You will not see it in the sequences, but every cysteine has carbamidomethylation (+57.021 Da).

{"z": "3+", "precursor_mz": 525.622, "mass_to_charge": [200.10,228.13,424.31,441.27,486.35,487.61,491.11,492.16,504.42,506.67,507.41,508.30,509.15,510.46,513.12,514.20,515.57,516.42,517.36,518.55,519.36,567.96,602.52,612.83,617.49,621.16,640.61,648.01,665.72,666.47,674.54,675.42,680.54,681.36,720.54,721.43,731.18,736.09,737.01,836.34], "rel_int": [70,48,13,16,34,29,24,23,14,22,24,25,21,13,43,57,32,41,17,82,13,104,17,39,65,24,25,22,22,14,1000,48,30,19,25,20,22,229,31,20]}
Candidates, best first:
1. NINVVNSFLSDPKK: 90%
Elemental formula: C70H115N19O22
Calculated monoisotopic mass: 1573.8464 Da
Explained intensity: 58%
Backbone bonds with an ion: 5 of 13
Neutral mass: 1573.844 Da
Fragment ions: a(2) = 200.10 | b(2) = 228.13 | b(4) = 441.27 | y(9)++ = 518.55 | y(10)++ = 567.96 | y(11)++ = 617.49 | y(12)++ = 674.54 | y(13)++ = 731.18

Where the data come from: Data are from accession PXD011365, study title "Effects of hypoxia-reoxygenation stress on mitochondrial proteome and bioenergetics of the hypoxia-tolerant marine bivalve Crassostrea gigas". Organism of origin: Magallana gigas. The sample: material: gill mitochondria; extract: phosphoprotein-enriched mitochondrial proteins. The digest was prepared with trypsin. Expect fragment mass errors of up to 0.5 m/z.